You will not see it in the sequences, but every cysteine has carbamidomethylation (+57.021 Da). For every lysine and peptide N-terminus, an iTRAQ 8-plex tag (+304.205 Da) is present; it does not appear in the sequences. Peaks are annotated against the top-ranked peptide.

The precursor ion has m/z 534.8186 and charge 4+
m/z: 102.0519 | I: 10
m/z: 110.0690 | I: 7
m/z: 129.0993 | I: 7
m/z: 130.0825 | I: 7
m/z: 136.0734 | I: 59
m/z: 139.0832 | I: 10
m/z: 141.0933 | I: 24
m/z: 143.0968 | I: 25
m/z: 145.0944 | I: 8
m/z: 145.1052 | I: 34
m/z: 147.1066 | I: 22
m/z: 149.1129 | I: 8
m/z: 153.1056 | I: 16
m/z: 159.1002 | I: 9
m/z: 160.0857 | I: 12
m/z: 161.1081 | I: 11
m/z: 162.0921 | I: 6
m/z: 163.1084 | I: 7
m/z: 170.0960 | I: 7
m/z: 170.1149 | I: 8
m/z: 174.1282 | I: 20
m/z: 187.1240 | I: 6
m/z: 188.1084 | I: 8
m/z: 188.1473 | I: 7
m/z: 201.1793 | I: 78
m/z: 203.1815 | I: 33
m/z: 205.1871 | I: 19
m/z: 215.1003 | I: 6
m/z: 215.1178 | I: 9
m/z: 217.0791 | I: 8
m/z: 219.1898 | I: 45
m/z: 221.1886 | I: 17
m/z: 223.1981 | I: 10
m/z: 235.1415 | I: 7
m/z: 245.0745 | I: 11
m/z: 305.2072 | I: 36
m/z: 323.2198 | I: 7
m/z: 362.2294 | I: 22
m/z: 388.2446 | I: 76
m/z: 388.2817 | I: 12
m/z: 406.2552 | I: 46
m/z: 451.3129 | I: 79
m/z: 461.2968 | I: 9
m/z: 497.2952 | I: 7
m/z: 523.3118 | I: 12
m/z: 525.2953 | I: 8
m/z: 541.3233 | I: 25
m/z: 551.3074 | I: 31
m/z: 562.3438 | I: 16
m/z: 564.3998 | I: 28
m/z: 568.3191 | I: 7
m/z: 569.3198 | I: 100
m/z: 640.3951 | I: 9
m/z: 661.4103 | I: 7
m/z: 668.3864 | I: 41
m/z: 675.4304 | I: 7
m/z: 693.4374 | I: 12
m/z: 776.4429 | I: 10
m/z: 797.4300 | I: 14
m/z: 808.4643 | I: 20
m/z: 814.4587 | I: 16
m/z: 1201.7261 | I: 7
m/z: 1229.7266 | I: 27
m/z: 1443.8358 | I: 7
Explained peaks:
- 451.3129: y1
- 564.3998: y2
- 693.4374: y3
- 808.4643: y4
- 523.3118: y8+++
- 406.2552: b1
- 569.3198: b2
- 668.3864: b3
- 797.4300: b4
- 1229.7266: b5
- 1443.8358: b7
- 675.4304: y3-H2O
- 661.4103: y6-H2O++
- 551.3074: b2-H2O
- 541.3233: a2
- 640.3951: a3
- 1201.7261: a5
- 215.1003: internal VD
- 217.0791: internal DE-CO
- 245.0745: internal DE
- 562.3438: internal EK
- 776.4429: internal EKVD
- 136.0734: immonium Y
Best match: TYVEKVDELK (99%)
Mods: only the fixed ones
Theoretical neutral mass: 2135.2606 Da
Precursor error: -7.2 ppm
Intensity explained: 45%
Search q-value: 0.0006
Source protein: Acyl-CoA-binding protein (Dbi, P31786)
Residues: 73-82
Taxon: Mus musculus
Residues whose order the peaks leave open: none

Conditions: The sample was taken from Mus musculus. Recorded for this sample: material: cultured fibroblast cells; time: 24 h treatment; medium: DMEM with 10% fetal bovine serum; mixed in run: normal NIH-3T3 and Ras-transformed NIH-3T3 cells treated with vehicle (DMSO), geldanamycin, PU-H71 or pochoxime A. The proteins were cleaved with trypsin. The instrument in this experiment was TripleTOF 5600.